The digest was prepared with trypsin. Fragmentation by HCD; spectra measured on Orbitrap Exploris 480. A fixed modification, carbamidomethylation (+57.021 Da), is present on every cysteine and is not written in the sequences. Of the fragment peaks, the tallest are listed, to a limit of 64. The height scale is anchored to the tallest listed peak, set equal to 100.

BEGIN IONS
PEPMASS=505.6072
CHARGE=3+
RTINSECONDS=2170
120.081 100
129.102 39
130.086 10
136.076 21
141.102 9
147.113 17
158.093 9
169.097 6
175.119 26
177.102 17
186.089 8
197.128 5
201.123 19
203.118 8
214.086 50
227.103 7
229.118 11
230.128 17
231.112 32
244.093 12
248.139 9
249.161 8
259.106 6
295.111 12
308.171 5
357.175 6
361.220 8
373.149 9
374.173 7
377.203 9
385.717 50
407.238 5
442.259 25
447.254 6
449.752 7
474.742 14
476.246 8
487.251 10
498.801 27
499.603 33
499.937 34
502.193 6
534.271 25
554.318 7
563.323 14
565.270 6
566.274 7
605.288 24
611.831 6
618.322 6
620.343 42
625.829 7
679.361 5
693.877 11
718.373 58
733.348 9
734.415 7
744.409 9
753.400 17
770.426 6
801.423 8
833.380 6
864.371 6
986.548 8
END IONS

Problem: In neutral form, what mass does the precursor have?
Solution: The calculation (m/z − 1.00728) × 3 returns 1513.800 Da.

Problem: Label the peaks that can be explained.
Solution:
120.081: F immonium
158.093: y1-NH3
175.119: y1
201.123: internal-VE-CO
229.118: internal-VE
244.093: internal-NE
248.139: a2
259.106: b2-NH3
357.175: internal-NEL
373.149: b3-NH3
377.203: y6-NH3 2+
385.717: y6 2+
442.259: y7 2+
498.801: y8 2+
499.603: precursor-H2O 3+
499.937: precursor-H2O 3+ iso1
502.193: b4-NH3
554.318: y9-H2O 2+
563.323: y9 2+
611.831: y10-NH3 2+
620.343: y10 2+
693.877: y11 2+
753.400: y6-NH3
770.426: y6

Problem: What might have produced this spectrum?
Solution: QFNELIPNRVER
Certainty: 99%
Also possible: none

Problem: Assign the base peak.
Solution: The ion at m/z 120.081 is F immonium, corresponding to the immonium ion of phenylalanine.